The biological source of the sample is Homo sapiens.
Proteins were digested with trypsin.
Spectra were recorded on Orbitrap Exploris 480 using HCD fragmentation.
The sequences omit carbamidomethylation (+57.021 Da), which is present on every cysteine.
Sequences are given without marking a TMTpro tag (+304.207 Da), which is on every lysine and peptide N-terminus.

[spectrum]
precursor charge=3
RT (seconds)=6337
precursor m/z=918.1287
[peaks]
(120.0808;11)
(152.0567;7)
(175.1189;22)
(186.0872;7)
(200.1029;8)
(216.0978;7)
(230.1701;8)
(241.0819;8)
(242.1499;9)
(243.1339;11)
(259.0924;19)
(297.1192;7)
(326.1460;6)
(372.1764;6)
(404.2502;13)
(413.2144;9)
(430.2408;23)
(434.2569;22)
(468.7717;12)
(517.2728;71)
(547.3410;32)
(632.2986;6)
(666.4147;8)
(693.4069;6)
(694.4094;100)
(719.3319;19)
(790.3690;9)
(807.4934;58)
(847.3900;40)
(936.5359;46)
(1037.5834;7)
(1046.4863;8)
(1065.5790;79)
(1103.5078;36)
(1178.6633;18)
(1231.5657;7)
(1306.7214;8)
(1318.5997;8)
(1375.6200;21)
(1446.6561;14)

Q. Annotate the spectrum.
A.
175.12 y1
430.24 y4
517.27 y5
632.30 y6
719.33 y7
790.37 y8
847.39 y9
1046.49 y11
1103.51 y12
1231.57 y13
1318.60 y14
1375.62 y15
1446.66 y16
434.26 b1
547.34 b2
694.41 b3
807.49 b4
936.54 b5
1065.58 b6
1178.66 b7
1306.72 b8
413.21 y4-NH3
666.41 a3
1037.58 a6
186.09 int QG
200.10 int QA
216.10 int SQ
241.08 int EE-H2O
242.15 int IQ
243.13 int IE
259.09 int EE
372.18 int IEE
120.08 F immonium

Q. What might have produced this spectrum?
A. ELFIEEIQAGSQGQAGASDSPSAR (confidence 99%)

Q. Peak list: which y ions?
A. y1, y4, y5, y6, y7, y8, y9, y11, y12, y13, y14, y15 and y16.

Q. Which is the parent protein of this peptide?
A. Homeobox protein cut-like 1 (CUX1, P39880), residues 1302 to 1325.

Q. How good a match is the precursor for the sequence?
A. Calculation gives m/z 918.1285, hence an error of +0.2 ppm.

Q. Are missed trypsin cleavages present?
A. The peptide contains none.